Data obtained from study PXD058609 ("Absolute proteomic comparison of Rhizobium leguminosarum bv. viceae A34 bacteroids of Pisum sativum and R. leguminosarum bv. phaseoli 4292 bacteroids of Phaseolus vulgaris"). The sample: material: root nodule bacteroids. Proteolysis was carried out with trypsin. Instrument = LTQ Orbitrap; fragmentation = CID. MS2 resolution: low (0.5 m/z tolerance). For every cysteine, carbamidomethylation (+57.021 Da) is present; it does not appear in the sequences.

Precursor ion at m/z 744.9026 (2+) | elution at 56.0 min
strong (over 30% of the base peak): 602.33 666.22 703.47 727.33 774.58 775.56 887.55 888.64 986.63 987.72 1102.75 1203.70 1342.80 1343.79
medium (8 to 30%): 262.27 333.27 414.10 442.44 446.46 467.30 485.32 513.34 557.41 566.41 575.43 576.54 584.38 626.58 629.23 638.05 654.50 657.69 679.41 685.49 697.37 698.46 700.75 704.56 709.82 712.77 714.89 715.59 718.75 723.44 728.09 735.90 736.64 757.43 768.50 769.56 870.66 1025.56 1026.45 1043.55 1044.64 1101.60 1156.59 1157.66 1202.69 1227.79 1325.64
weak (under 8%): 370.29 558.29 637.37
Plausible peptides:
- ASGATDVIAKEIADK - 99%
Modifications: none | Calculated mass: 1487.7831 Da | Precursor error: +5.0 ppm | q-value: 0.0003 | Stretches of unproven order: A1-S2
Ions assigned: 262.27 (y(2)), 333.27 (y(3)), 370.29 (b(5)-H2O), 446.46 (y(4)), 557.41 (y(5)-H2O), 575.43 (y(5)), 576.54 (y(5) isotope), 584.38 (b(7)-H2O), 602.33 (b(7)), 637.37 (y(12)++), 666.22 (y(13)++), 685.49 (y(6)-H2O), 697.37 (b(8)-H2O), 703.47 (y(6)), 704.56 (y(6) isotope), 735.90 (prec-H2O++), 757.43 (y(7)-NH3), 768.50 (b(9)-H2O), 769.56 (b(9)-H2O isotope), 774.58 (y(7)), 775.56 (y(7) isotope), 887.55 (y(8)), 888.64 (y(8) isotope), 986.63 (y(9)), 1025.56 (b(11)-H2O), 1043.55 (b(11)), 1044.64 (b(11) isotope), 1101.60 (y(10)), 1156.59 (b(12)), 1202.69 (y(11)), 1227.79 (b(13)), 1325.64 (b(14)-NH3), 1342.80 (b(14)), 1343.79 (b(14) isotope)